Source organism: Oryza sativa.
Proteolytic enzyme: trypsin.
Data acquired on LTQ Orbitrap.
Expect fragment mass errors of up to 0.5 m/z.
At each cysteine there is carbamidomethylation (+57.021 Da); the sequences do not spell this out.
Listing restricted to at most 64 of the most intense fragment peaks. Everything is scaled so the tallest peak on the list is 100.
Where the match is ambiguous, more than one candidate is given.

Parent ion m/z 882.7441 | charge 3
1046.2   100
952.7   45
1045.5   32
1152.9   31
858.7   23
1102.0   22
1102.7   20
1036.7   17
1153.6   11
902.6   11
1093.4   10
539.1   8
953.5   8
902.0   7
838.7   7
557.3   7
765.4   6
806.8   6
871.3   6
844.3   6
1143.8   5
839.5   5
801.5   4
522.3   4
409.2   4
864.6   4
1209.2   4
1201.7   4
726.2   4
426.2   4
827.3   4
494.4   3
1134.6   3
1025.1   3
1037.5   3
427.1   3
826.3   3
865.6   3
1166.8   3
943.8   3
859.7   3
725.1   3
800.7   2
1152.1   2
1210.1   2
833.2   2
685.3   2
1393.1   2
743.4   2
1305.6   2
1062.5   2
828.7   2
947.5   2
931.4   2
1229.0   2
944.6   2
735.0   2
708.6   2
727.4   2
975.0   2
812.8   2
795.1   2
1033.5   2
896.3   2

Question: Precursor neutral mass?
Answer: With 1.00728 as the proton mass, (m/z − 1.00728) × 3 = 2645.210 Da.

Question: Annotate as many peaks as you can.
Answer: 426.2 [b4-18], 539.1 [b5-18], 557.3 [b5], 726.2 [b6-17], 727.4 [b6-17+i], 743.4 [b6], 765.4 [y15(2+)], 826.3 [b7-18], 844.3 [b7], 858.7 [y17(2+)], 931.4 [b8], 952.7 [y19(2+)], 1036.7 [y20-18(2+) or y20-17(2+)], 1045.5 [y20(2+)], 1046.2 [b9], 1093.4 [y21-17(2+) or y21-18(2+)], 1102.0 [y21(2+)], 1152.9 [y22(2+)], 1209.2 [y23(2+)]

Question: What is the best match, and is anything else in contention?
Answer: {"DNLTLWTSDANDDGGDEIKEAAAPK": "99%"}

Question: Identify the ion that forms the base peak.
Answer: That's b9 at m/z 1046.2, in other words the first 9 residues (DNLTLWTSD), charge 1+.

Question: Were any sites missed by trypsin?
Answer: After K19; 1 in total.